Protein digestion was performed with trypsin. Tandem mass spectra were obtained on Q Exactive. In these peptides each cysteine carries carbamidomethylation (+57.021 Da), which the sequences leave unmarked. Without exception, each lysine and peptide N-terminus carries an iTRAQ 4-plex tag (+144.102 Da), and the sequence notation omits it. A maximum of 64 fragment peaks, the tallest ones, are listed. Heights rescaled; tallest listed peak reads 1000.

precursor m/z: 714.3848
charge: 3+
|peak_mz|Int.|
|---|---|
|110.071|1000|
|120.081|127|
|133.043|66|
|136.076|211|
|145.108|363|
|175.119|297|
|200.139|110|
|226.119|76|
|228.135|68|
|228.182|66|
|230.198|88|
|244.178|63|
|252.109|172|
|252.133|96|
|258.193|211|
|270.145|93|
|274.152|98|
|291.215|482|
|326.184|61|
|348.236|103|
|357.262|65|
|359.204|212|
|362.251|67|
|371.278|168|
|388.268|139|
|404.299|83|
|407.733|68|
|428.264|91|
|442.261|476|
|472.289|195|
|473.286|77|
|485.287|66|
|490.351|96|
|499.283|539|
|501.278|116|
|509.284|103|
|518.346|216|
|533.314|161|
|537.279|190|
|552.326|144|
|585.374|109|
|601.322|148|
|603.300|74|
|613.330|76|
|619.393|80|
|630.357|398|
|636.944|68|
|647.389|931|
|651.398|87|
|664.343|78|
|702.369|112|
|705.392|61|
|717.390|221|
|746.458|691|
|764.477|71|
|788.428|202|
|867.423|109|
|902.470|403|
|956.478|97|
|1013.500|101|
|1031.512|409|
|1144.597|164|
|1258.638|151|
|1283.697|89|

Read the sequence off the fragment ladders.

The precursor m/z of 714.3848 at charge 3+ translates to a neutral mass of 2140.133 Da.

The y-ion series, read from the C-terminus, with a start of 19.018 (water plus a proton):
y1 175.119: +156.101 = R
y? 630.357: +455.238 = a stretch that the mass alone does not identify
y? 717.390: +87.033 = S
y? 788.428: +71.038 = A
y? 902.470: +114.042 = N
y? 1031.512: +129.042 = E
y? 1144.597: +113.085 = L/I
y? 1258.638: +114.041 = N
Spacing between the final y ion and MH+: 882.50 = a stretch that the mass alone does not identify

Take a proton (1.007) as the start and read the b series from the N-terminus:
b1 258.193: +257.186 = L/I with the terminal +144.10
b2 371.278: +113.085 = L/I
b3 518.346: +147.068 = F
b4 647.389: +129.043 = E
b5 746.458: +99.069 = V

The complement of y 1258.638 lies 137.05 from b 746.458: H

Result: LLFEVHNLENAS(455.238 Da)R, incomplete where a mass is shown. L is written for L/I.

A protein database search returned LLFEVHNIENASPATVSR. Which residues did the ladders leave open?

PATVS accounts for the 455.238 gap (calc. 455.238).
Its calculated mass is 2140.140 Da, and the precursor gives 2140.133.

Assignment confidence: 99%
Marked peaks: [(110.071, "immonium H"), (120.081, "immonium F"), (145.108, "intact tag"), (175.119, "y1"), (200.139, "int(NI-28)"), (228.135, "int(NI)"), (230.198, "a1"), (252.109, "int(HN)"), (252.133, "int(PAT-18)"), (258.193, "b1"), (270.145, "int(PAT)"), (371.278, "b2"), (442.261, "b6^2+"), (490.351, "a3"), (499.283, "b7^2+"), (518.346, "b3"), (613.330, "y6-17"), (619.393, "a4"), (630.357, "y6"), (647.389, "b4"), (717.390, "y7"), (746.458, "b5"), (788.428, "y8"), (902.470, "y9"), (1013.500, "y10-18"), (1031.512, "y10"), (1144.597, "y11"), (1258.638, "y12")]